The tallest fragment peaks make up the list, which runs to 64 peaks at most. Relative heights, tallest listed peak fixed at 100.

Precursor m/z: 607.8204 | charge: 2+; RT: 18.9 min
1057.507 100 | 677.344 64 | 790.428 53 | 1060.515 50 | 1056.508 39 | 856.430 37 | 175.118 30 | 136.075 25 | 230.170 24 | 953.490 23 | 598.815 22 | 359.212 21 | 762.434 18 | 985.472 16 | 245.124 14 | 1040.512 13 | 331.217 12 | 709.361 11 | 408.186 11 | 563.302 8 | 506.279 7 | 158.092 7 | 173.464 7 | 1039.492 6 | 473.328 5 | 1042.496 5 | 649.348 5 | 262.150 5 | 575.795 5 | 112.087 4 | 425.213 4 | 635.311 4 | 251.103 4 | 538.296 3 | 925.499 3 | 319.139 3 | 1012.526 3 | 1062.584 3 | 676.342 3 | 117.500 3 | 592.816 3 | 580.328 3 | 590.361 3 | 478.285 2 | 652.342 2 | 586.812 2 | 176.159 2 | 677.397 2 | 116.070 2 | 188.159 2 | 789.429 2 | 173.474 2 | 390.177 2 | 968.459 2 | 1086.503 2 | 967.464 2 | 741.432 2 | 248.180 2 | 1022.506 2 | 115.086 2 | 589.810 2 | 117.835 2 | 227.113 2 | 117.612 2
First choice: [+229.1629]-EFGNIYSR
Probability: 0.99
Precursor error: -2.6 ppm
Intensity explained: 61%
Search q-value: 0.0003
Residues whose order the peaks leave open: none
Annotation:
ion	m/z
y1	175.118
y2	262.150
y3	425.213
y4	538.296
y5	652.342
y6	709.361
y7	856.430
b1	359.212
b2	506.279
b3	563.302
b4	677.344
b5	790.428
b6	953.490
b7	1040.512
y1-NH3	158.092
y2-NH3	245.124
y3-NH3	408.186
y5-NH3	635.311
b7-H2O	1022.506
a1	331.217
a2	478.285
a4	649.348
a5	762.434
a6	925.499
a7	1012.526
precursor-H2O++	598.815
int(YS)	251.103
int(FGN)	319.139
Imm-R-NH3	112.087
Imm-Y	136.075
tag ion	230.170

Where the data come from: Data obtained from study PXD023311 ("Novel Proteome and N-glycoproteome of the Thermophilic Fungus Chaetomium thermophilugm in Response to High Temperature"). Origin (species): Thermochaetoides thermophila. Sample conditions: strain: CGMCC 3.17990; material: mycelium; medium: CCM medium; time: 3 days growth; temperature: 30, 50 and 55 °C mixed in one TMT set; fraction: 7. The protease here was trypsin. Spectra were recorded on Q Exactive Plus using HCD fragmentation.